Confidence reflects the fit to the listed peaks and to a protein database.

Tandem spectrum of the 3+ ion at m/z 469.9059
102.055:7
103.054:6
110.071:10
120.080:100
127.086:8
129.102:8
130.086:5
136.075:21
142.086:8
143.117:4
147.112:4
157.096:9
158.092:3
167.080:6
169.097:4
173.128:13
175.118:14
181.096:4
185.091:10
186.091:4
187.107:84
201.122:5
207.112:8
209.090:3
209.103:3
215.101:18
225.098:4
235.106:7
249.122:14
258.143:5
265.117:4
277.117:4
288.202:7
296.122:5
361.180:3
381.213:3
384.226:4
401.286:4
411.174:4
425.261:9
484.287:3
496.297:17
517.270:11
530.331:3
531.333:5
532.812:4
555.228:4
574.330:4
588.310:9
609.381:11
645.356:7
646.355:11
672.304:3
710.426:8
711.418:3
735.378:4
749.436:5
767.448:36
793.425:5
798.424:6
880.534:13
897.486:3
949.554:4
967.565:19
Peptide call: FEYAVSHWLQK (0.99)
Formula: C68H94N16O17
Theoretical neutral mass: 1406.6983 Da
Precursor error: -1.7 ppm
Matched intensity: 30%
Cleavages seen: 5 of 10
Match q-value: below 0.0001
Precursor neutral mass: 1406.696 Da
What each peak is:
immonium E	102.055
immonium H	110.071
immonium F	120.080
y1-H2O	129.102
y1-NH3	130.086
immonium Y	136.075
y1	147.112
a2	249.122
y2-NH3	258.143
b2	277.117
int. SHW	411.174
y4	574.330
y6	798.424
y7	897.486

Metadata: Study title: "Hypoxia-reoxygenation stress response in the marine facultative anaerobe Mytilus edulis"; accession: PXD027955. This sample is of Mytilus edulis origin. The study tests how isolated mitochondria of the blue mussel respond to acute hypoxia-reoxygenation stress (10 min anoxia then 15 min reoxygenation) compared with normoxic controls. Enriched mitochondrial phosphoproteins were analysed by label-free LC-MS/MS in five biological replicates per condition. The sample: material: digestive gland mitochondria; extract: phosphoprotein enrichment; treatment: normoxic control. Protease: trypsin. Spectra were acquired on Q Exactive.